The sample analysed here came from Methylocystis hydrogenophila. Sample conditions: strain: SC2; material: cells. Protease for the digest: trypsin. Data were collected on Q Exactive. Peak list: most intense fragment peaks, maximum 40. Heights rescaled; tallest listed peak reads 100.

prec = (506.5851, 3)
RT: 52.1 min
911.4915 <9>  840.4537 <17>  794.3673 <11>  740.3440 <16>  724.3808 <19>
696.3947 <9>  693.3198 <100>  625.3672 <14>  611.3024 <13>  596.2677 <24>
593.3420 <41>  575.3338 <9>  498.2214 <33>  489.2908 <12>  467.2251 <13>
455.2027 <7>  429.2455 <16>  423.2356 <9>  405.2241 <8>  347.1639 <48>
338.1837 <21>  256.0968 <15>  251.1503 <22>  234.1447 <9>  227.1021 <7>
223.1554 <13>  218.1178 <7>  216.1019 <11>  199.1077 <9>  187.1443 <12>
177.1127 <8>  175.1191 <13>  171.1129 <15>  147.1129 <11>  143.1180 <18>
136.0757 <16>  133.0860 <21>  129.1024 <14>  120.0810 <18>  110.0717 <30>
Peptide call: HLATLGMTPEEYR (high, 99%)
Mods: none
Molecular formula: C66H104N18O21S
Share of listed intensity explained: 62%
Backbone bonds with an ion: 9 of 12
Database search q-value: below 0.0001
Precursor neutral mass: 1516.733 Da
Residues the ladder does not order: H1-L2, A3-T4, L5-G6
Fragment assignments:
911.4915 <9>[?]  840.4537 <17>[?]  794.3673 <11>[y6]  740.3440 <16>[?]  724.3808 <19>[b7]
696.3947 <9>[?]  693.3198 <100>[y5]  625.3672 <14>[?]  611.3024 <13>[?]  596.2677 <24>[y4]
593.3420 <41>[b6]  575.3338 <9>[b6-H2O]  498.2214 <33>[?]  489.2908 <12>[?]  467.2251 <13>[y3]
455.2027 <7>[?]  429.2455 <16>[?]  423.2356 <9>[b4]  405.2241 <8>[b4-H2O]  347.1639 <48>[y5²⁺]
338.1837 <21>[y2]  256.0968 <15>[?]  251.1503 <22>[b2]  234.1447 <9>[?]  227.1021 <7>[int PE]
223.1554 <13>[a2]  218.1178 <7>[?]  216.1019 <11>[?]  199.1077 <9>[int TP]  187.1443 <12>[?]
177.1127 <8>[?]  175.1191 <13>[y1]  171.1129 <15>[int LG]  147.1129 <11>[?]  143.1180 <18>[int LG-CO]
136.0757 <16>[immonium Y]  133.0860 <21>[?]  129.1024 <14>[?]  120.0810 <18>[?]  110.0717 <30>[immonium H]